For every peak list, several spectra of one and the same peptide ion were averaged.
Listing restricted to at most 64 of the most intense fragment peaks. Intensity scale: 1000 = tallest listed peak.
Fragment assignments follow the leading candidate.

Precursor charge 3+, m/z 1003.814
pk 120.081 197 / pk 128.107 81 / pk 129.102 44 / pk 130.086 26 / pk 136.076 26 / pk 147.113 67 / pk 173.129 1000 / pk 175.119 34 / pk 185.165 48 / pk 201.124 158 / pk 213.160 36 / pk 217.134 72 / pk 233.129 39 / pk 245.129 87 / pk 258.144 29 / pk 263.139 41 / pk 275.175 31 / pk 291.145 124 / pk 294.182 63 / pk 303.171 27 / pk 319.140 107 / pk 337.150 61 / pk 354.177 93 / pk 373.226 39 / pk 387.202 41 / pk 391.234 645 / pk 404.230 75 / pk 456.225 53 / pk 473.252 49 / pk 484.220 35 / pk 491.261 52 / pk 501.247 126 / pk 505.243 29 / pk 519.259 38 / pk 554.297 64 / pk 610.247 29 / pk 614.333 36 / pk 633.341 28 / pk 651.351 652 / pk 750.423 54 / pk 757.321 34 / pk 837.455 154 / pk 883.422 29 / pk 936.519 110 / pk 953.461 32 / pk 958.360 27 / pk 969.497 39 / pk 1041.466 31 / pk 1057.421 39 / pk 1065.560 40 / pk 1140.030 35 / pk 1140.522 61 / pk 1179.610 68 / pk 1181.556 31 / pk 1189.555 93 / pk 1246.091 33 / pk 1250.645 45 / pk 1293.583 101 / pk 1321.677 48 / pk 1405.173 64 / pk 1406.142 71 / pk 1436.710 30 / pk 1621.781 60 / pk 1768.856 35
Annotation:
y1	147.113
y2	294.182
y3	391.234
y4	554.297
y5	651.351
y6	750.423
y7	837.455
y8	936.519
y9	1065.560
y10	1179.610
y11	1250.645
y12	1321.677
y13	1436.710
y15	1621.781
y16	1768.856
y17++	953.461
y20++	1140.030
y21++	1189.555
y22++	1246.091
y26++	1405.173
b2	201.124
b3	258.144
b6	519.259
y1-H2O	129.102
y1-NH3	130.086
y3-H2O	373.226
b5-H2O	354.177
b6-H2O	501.247
b7-H2O	614.333
a2	173.129
a6	491.261
int IV-CO	185.165
int IV	213.160
int PF-CO	217.134
int PF	245.129
int GGGF	319.140
int PYPF	505.243
F immonium	120.081
Y immonium	136.076
y20++ isotope	1140.522
ID: SIGGGFIVDEEHFGQDAANEVSVPYPFK [0.99]
Mods: none
Monoisotopic mass: 3008.4192 Da
Intensity explained: 80%
From protein: L-serine dehydratase 1 (sdaA, P16095)
Protein positions: 145-172
Taxon: Escherichia coli

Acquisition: Taxon: Escherichia coli. Ion dissociation was performed by HCD.